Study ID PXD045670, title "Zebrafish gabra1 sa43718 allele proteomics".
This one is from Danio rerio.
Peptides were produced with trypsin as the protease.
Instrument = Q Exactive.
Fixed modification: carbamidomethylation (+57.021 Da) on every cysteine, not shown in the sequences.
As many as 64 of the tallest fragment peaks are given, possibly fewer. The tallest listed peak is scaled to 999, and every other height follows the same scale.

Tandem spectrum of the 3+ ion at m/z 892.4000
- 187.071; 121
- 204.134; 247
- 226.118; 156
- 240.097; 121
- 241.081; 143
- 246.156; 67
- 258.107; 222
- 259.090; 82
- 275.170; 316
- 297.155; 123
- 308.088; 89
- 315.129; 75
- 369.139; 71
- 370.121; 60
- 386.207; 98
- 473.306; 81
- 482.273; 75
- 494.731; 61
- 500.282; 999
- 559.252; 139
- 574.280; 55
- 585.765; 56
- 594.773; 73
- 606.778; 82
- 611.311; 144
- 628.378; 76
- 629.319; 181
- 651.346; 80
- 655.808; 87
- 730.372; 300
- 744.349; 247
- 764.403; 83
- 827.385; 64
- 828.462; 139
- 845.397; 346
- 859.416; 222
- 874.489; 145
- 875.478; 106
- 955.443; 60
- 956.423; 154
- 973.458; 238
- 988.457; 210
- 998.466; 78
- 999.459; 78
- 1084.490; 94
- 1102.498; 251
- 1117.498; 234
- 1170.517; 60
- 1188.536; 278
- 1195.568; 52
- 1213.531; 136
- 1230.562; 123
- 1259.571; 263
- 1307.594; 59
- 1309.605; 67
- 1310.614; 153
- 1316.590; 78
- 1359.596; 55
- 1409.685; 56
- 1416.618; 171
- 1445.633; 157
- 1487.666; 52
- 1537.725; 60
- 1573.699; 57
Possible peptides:
* KAADTSGVEEEAAGEQEQTDEPQAGK, 0.99
Mods: none
Chemical formula: C107H171N31O49
Monoisotopic mass: 2674.1842 Da
Taxon: Danio rerio
Neutral mass: 2674.178 Da
Stretches of unproven order: K1-D4, T5-S6, G7-V8, P22-Q23, G25-K26
Fragment assignments: y(5) 500.28 | y(8) 845.40 | y(3) 275.17 | b(8) 730.37 | b(12) 1188.54 | b(13) 1259.57 | y(10) 1102.50 | y(2) 204.13 | y(7) 744.35 | y(9) 973.46 | b(11) 1117.50 | b(9) 859.42 | internal-EQ 258.11 | b(10) 988.46 | y(6) 629.32 | y(13) 1416.62 | b(15) 1445.63 | internal-PQ 226.12 | y(9)-NH3 956.42 | y(6)-H2O 611.31 | internal-EE-H2O 241.08 | b(11)++ 559.25 | y(11)-NH3 1213.53 | internal-PQA 297.16 | y(11) 1230.56 | internal-EQ-H2O 240.10 | internal-AD 187.07 | b(4) 386.21 | y(10)-H2O 1084.49 | y(11)-H2O++ 606.78 | internal-EE 259.09 | b(14) 1316.59 | internal-GEQ 315.13 | b(12)++ 594.77 | y(8)-H2O 827.39 | b(10)++ 494.73 | y(9)-H2O 955.44 | b(12)-H2O 1170.52 | b(16) 1573.70 | b(12)-H2O++ 585.77 | y(12) 1359.60 | b(6) 574.28 | y(14) 1487.67